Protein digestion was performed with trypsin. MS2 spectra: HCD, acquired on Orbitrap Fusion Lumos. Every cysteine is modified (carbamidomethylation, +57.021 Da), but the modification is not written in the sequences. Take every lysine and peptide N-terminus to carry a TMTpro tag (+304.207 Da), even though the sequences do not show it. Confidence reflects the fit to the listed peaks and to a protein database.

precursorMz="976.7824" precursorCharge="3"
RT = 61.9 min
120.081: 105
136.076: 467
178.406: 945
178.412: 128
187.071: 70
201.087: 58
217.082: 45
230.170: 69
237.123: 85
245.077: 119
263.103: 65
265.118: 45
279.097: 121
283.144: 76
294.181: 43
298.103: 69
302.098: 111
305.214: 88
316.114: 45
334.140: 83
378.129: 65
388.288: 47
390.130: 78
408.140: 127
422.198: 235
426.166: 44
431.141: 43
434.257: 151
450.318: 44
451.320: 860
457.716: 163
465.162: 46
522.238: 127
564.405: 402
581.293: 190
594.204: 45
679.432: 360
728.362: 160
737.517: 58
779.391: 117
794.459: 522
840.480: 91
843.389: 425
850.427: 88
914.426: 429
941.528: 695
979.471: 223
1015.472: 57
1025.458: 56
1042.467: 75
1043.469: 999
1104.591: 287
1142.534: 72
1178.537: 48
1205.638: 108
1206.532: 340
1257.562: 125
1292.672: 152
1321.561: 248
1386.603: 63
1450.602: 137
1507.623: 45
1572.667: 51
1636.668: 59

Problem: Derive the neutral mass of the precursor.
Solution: M = (m/z − 1.00728) × 3 = 2927.325 Da.

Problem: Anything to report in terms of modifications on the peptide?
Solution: Yes, modified as follows: oxidation on M2.

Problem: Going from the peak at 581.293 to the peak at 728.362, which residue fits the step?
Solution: The gap comes to 147.069. The residue that fits is phenylalanine (F), residue mass 147.068.

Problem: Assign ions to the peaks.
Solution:
- b6, 1043.469
- y1, 451.320
- y5, 941.528
- y4, 794.459
- immonium Y, 136.076
- b5, 914.426
- b4, 843.389
- y2, 564.405
- y3, 679.432
- b7, 1206.532
- y6, 1104.591
- b8, 1321.561
- b6-CH4SO, 979.471
- b2, 581.293
- b3, 728.362
- y8, 1292.672
- b1, 434.257
- b9, 1450.602
- internal EYD, 408.140
- b8-CH4SO, 1257.562
- internal YD, 279.097
- internal DE, 245.077
- b4-CH4SO, 779.391
- internal DEG, 302.098
- y7, 1205.638
- immonium F, 120.081
- whole tag, 305.214
- b5-CH4SO, 850.427
- internal TY-CO, 237.123
- internal FDA, 334.140
- internal EYD-H2O, 390.130
- b7-CH4SO, 1142.534
- internal DA, 187.071
- internal DAE-H2O, 298.103
- internal FD, 263.103
- internal FDD, 378.129
- b9-CH4SO, 1386.603
- b11, 1636.668
- internal AE, 201.087
- a6, 1015.472
- b6-H2O, 1025.458
- b11-CH4SO, 1572.667
- a7, 1178.537
- internal YDEG, 465.162
- internal DAE, 316.114
- b10, 1507.623
- internal ES, 217.082
- internal TY, 265.118
- internal YFD, 426.166
- internal DEGE, 431.141

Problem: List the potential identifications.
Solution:
- EM[Oxidation]FDAEYDEGESTYFDDLK (99%)